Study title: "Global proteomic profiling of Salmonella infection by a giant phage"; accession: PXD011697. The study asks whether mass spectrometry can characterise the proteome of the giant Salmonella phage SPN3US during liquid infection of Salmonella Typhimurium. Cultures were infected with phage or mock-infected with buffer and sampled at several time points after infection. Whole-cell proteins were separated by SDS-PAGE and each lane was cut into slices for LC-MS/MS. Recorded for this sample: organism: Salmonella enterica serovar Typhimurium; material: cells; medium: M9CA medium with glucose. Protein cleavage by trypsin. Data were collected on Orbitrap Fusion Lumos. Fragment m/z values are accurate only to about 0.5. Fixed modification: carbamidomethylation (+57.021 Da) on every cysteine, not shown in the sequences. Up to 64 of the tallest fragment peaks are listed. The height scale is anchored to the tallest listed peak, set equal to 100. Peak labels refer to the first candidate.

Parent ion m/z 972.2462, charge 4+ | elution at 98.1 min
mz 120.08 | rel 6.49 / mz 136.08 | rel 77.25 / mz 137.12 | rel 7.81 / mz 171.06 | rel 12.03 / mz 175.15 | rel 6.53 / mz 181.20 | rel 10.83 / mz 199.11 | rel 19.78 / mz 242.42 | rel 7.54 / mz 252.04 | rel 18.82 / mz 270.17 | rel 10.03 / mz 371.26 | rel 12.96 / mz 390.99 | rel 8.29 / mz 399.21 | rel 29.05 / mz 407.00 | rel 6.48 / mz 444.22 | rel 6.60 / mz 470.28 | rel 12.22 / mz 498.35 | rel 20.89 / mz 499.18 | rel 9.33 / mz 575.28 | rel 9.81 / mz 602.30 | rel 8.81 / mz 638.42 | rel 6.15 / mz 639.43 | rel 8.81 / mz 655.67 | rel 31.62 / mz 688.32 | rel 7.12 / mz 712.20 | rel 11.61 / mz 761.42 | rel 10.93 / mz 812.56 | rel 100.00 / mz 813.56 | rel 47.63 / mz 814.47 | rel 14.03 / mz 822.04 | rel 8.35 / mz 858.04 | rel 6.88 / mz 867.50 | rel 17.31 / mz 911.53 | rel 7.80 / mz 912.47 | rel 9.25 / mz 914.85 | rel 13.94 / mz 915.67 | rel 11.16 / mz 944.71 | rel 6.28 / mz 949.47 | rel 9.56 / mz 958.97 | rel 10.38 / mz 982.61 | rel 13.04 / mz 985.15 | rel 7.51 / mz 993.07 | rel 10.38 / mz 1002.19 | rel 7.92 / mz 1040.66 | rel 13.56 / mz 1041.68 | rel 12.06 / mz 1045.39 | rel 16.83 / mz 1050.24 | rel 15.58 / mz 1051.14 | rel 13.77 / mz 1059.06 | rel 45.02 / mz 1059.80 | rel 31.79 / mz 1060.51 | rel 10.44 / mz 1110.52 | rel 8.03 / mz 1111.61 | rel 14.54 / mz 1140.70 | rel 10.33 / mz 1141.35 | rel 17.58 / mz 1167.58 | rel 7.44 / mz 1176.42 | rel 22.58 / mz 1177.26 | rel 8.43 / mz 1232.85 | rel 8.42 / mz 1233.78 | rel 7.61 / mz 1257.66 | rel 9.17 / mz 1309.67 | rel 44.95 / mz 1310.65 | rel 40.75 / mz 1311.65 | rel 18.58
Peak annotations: {"175.15": "y1 +R", "602.30": "y5", "812.56": "y7 +PL", "407.00": "y7^2", "911.53": "y8 +V", "1040.66": "y9 +E", "1111.61": "y10 +A", "1309.67": "y12 +PT", "655.67": "y12^2", "712.20": "y13^2 +I", "390.99": "b4", "1045.39": "b9", "914.85": "b16^2", "639.43": "b17^3 +S", "1002.19": "b18^2 +S", "1059.06": "b19^2 +N", "1140.70": "b20^2 +Y", "1176.42": "b21^2 +A", "1232.85": "b22^2 +L", "993.07": "b18-H2O^2", "1050.24": "b19-H2O^2", "822.04": "b14^2 or b22^3", "949.47": "b17-H2O^2 or b26^3", "136.08": "imm. Y", "813.56": "y7 M+1", "1310.65": "y12 M+1"}
Top candidate: FAGDLFHTRPLEEEADSSNYALIPTAEVPLTNLVR, probability 65%; alternatively FAGDLFHTRPLDEEAESSNYALIPTAEVPLTNLVR, probability 25%